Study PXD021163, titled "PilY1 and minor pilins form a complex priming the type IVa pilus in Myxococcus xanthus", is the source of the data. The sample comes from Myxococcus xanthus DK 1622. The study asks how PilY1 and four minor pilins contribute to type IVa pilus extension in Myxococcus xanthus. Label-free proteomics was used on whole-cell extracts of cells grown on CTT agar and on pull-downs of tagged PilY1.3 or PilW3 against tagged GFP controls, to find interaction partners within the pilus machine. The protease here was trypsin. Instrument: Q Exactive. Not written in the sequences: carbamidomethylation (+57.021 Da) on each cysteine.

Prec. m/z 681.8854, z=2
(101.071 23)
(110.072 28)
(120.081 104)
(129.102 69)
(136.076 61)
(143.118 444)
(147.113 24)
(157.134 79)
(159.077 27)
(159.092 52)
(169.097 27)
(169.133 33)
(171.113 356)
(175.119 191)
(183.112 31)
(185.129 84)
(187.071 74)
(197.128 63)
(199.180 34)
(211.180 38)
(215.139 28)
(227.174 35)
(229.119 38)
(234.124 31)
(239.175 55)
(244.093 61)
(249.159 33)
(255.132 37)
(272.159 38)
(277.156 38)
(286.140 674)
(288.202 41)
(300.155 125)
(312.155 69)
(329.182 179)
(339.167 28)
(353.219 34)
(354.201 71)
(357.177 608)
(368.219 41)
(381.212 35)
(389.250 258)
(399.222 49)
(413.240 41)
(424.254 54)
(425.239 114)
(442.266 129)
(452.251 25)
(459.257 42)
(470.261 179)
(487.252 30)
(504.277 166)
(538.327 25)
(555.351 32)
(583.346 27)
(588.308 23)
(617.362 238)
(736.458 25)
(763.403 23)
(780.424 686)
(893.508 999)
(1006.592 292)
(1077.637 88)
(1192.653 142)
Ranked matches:
* GLDAILYLDTLR, probability 99%
Mods: none | Monoisotopic mass: 1361.7555 Da | Precursor mass error: +0.6 ppm | Intensity explained: 84% | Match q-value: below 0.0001 | Source protein: N-acetyltransferase domain-containing protein (MXAN_3747, Q1D5Z4) | Species: Myxococcus xanthus | Precursor neutral mass: 1361.756 Da | Stretches of unproven order: G1-L2
Annotation:
(101.071 23) "none"
(110.072 28) "none"
(120.081 104) "none"
(129.102 69) "none"
(136.076 61) "imm. Y"
(143.118 444) "a2"
(147.113 24) "none"
(157.134 79) "internal AI-CO"
(159.077 27) "internal DA-CO"
(159.092 52) "none"
(169.097 27) "none"
(169.133 33) "none"
(171.113 356) "b2"
(175.119 191) "y1"
(183.112 31) "none"
(185.129 84) "internal AI"
(187.071 74) "internal DA"
(197.128 63) "internal TL-H2O"
(199.180 34) "internal IL-CO"
(211.180 38) "none"
(215.139 28) "internal TL"
(227.174 35) "internal IL"
(229.119 38) "internal LD"
(234.124 31) "none"
(239.175 55) "none"
(244.093 61) "none"
(249.159 33) "internal LY-CO"
(255.132 37) "none"
(272.159 38) "none"
(277.156 38) "internal LY"
(286.140 674) "b3"
(288.202 41) "y2"
(300.155 125) "internal LDA"
(312.155 69) "none"
(329.182 179) "a4"
(339.167 28) "b4-H2O"
(353.219 34) "none"
(354.201 71) "none"
(357.177 608) "b4"
(368.219 41) "none"
(381.212 35) "none"
(389.250 258) "y3"
(399.222 49) "none"
(413.240 41) "internal LDAI"
(424.254 54) "none"
(425.239 114) "none"
(442.266 129) "a5"
(452.251 25) "b5-H2O"
(459.257 42) "none"
(470.261 179) "b5"
(487.252 30) "y4-NH3"
(504.277 166) "y4"
(538.327 25) "none"
(555.351 32) "a6"
(583.346 27) "b6"
(588.308 23) "none"
(617.362 238) "y5"
(736.458 25) "none"
(763.403 23) "y6-NH3"
(780.424 686) "y6"
(893.508 999) "y7"
(1006.592 292) "y8"
(1077.637 88) "y9"
(1192.653 142) "y10"